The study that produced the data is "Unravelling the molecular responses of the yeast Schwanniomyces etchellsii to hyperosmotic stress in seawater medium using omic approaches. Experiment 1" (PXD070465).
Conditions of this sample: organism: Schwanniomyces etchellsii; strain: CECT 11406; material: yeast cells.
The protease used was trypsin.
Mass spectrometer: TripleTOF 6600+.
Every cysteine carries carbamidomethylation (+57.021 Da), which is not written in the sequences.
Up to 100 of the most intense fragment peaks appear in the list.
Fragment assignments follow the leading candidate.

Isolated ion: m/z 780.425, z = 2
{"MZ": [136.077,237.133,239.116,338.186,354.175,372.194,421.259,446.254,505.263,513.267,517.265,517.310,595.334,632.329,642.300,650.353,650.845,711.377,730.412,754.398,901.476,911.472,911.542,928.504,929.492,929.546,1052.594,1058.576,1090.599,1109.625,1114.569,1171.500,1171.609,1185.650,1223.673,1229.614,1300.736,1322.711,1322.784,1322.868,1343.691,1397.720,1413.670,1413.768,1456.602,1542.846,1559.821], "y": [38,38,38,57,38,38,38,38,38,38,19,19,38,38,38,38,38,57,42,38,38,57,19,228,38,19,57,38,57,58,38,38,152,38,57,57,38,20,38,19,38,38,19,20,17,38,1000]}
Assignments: 446.254 is y4; 513.267 is b10-H2O++; 632.329 is b5; 650.353 is y13++; 711.377 is b6-H2O; 730.412 is y8; 901.476 is b8; 911.472 is y10-NH3; 928.504 is y10; 1114.569 is b11; 1171.609 is y12; 1229.614 is b12
Top candidate: FLKNEPTAAAADIAK (confidence 99%)
Elemental formula: C70H114N18O22
Theoretical neutral mass: 1558.8355 Da
Bond coverage: 7 of 14
Measured neutral mass: 1558.835 Da
Order not fixed by the main ion series: F1-L2, N4-E5, P6-T7, I13-K15